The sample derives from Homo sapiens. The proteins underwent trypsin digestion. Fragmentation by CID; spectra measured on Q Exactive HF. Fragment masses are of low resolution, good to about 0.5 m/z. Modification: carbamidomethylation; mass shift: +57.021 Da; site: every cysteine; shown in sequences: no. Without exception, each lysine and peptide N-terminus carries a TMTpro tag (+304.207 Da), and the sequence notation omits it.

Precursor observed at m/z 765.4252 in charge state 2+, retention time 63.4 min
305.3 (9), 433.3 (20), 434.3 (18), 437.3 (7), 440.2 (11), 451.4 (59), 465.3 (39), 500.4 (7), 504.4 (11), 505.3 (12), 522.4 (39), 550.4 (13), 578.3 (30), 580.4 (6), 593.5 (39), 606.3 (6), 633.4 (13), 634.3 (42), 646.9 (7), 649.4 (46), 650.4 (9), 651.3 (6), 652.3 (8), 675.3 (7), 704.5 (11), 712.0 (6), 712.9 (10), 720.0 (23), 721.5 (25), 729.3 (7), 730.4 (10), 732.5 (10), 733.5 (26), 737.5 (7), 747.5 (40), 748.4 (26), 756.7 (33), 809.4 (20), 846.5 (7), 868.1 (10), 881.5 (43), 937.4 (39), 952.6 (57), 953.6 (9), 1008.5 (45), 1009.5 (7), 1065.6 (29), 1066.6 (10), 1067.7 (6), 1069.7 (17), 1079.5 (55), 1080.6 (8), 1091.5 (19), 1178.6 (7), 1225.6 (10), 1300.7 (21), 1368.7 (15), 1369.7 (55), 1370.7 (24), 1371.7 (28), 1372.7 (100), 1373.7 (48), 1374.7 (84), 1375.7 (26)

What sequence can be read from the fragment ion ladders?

Converting the precursor at m/z 765.4252 (2+) to neutral mass gives 1528.836 Da.

y series | from C-terminus | start H2O + H+ (19.018):
y1 451.4: +432.4 = K(+304.21)
y2 522.4: +71.0 = A
y3 593.5: +71.1 = A
y4 721.5: +128.0 = Q
y5 881.5: +160.0 = C(+57.02)
y6 952.6: +71.1 = A
y7 1065.6: +113.0 = L/I
Remaining mass between the last y ion and MH+: 464.2 = C(+57.02) with the terminal +304.21

b ladder (N-terminus first), start = proton (1.007):
b1 465.3: +464.3 = C(+57.02) with the terminal +304.21
b2 578.3: +113.0 = L/I
b3 649.4: +71.1 = A
b4 809.4: +160.0 = C(+57.02)
b5 937.4: +128.0 = Q
b6 1008.5: +71.1 = A
b7 1079.5: +71.0 = A
How far from the last b ion to MH+ minus water? 432.3 = K(+304.21)

Sequence matched: CIACQAAK (theoretical mass 1528.835 Da). These steps cannot tell L from I.

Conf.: almost certain
What each peak is: 433.3 = y1-H2O, 437.3 = a1, 451.4 = y1, 465.3 = b1, 504.4 = y2-H2O, 505.3 = y2-NH3, 522.4 = y2, 550.4 = a2, 578.3 = b2, 593.5 = y3, 649.4 = b3, 650.4 = b3 isotope, 704.5 = y4-NH3, 721.5 = y4, 756.7 = prec-H2O++, 809.4 = b4, 881.5 = y5, 937.4 = b5, 952.6 = y6, 953.6 = y6 isotope, 1008.5 = b6, 1009.5 = b6 isotope, 1065.6 = y7, 1066.6 = y7 isotope, 1079.5 = b7, 1080.6 = b7 isotope